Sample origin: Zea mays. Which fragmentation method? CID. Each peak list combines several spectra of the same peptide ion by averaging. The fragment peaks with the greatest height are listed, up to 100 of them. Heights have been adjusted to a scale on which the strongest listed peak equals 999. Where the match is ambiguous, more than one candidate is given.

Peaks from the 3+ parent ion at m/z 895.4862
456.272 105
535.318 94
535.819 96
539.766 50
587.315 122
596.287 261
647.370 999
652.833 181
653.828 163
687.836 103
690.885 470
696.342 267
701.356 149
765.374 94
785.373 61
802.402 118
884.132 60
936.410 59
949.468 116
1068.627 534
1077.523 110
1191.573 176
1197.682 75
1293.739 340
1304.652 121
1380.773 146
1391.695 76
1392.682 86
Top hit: TLLQMNTFQNISPGAPNSLLQVAVK
Probability correct: 0.90
Modified residues: none | Residues whose order the peaks leave open: T1-Q4, P13-A15, P16-K25
Assigned peaks: b4 (456.272) | b5 (587.315) | y13 2+ (647.370) | y14 2+ (690.885) | b6 (701.356) | b7-NH3 (785.373) | b7 (802.402) | b8 (949.468) | y10 (1068.627) | b9 (1077.523) | b10 (1191.573) | y13 (1293.739) | b11 (1304.652) | y14 (1380.773) | b12 (1391.695) | b12 iso1 (1392.682)